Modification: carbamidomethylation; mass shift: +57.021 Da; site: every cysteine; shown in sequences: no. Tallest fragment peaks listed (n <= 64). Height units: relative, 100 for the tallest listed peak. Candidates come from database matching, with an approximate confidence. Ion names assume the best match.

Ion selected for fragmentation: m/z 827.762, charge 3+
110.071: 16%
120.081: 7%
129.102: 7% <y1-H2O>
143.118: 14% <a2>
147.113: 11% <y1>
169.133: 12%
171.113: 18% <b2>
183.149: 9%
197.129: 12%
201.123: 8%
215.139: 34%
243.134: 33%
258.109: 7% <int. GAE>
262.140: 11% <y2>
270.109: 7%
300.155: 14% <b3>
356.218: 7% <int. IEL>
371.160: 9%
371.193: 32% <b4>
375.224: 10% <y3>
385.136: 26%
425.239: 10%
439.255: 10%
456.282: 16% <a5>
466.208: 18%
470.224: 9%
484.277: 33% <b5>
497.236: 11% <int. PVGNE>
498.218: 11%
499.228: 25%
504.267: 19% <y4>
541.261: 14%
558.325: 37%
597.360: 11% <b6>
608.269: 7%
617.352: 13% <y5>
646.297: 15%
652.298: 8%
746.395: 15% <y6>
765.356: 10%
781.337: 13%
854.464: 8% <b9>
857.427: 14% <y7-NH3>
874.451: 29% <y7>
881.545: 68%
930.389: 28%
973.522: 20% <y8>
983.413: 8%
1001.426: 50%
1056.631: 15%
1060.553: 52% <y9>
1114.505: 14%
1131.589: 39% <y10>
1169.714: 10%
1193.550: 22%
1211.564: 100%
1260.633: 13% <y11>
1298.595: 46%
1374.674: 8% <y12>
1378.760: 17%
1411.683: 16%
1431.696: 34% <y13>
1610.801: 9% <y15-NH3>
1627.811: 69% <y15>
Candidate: GLEALIGAEPVGNEASVQEIELDK
Reliability: 99%
Mods: none
Explained intensity: 42%
Bond coverage: 19 of 23
Measured neutral mass: 2480.264 Da

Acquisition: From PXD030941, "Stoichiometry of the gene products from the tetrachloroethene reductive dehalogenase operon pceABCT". The peptides come from proteins digested with trypsin. Data acquired on Orbitrap Exploris 480.